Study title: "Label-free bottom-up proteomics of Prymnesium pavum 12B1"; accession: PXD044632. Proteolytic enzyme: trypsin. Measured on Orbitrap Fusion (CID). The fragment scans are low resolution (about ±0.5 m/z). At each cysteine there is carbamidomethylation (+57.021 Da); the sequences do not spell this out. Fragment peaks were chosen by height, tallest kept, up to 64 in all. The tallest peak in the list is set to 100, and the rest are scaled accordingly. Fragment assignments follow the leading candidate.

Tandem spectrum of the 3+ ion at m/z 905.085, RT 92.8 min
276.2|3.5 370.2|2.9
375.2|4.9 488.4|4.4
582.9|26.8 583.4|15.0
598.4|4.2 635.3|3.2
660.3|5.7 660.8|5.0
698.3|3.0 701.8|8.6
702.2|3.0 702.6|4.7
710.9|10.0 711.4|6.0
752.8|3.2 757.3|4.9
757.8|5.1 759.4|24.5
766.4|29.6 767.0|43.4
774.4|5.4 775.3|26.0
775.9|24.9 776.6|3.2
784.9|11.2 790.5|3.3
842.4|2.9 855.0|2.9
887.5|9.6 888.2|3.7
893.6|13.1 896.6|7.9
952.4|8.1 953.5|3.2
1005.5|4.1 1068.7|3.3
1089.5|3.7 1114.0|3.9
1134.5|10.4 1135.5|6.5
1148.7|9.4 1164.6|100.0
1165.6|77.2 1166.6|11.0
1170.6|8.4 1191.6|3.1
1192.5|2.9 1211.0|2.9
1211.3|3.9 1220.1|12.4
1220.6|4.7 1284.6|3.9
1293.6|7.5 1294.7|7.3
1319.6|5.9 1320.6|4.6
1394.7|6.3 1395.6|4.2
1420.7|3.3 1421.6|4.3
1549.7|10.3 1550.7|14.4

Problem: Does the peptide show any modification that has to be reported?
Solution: None to report.

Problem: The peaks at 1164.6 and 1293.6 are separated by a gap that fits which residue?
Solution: It works out to 129.0, which fits glutamate (E) (residue mass 129.0).

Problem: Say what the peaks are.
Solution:
y2 +EK: 276.2
y3 +V: 375.2
y4 +L: 488.4
y5 +F: 635.3
y6 +M: 766.4
y8 +GE: 952.4
y10 +PD: 1164.6
y10++: 582.9
y11 +E: 1293.6
y12 +T: 1394.7
y14++ +GQ: 790.5
y15++ +E: 855.0
b3 +KLQ: 370.2
b5 +LD: 598.4
b7 +ED: 842.4
b8 +Y: 1005.5
b9 +E: 1134.5
b10 +G: 1191.6
b11 +Q: 1319.6
b11++: 660.3
b12 +T: 1420.7
b12++: 710.9
b13 +E: 1549.7
b13++: 775.3
y13-H2O++: 752.8
b12-H2O++: 701.8
y8 M+1: 953.5
b9 M+1: 1135.5
y10 M+1: 1165.6
b10 M+1: 1192.5
y11 M+1: 1294.7
b11 M+1: 1320.6
y12 M+1: 1395.6

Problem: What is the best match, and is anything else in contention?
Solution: KLQLDEDYEGQTEPDGEMFLVEK (very strong, 99%)

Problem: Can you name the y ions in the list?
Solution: y2, y3, y4, y5, y6, y8, y10, y11, y12, y14 and y15.

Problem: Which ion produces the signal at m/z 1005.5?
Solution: It is b8 at m/z 1005.5: the first 8 residues (KLQLDEDY), charge 1+.

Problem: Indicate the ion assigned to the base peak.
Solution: The peak at m/z 1164.6 belongs to y10, i.e. the last 10 residues (PDGEMFLVEK), charge 1+.

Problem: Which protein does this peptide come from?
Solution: Large ribosomal subunit protein uL18 C-terminal eukaryotes domain-containing protein (AB1Y20_023237, A0AB34JFM4), residues 112 to 134.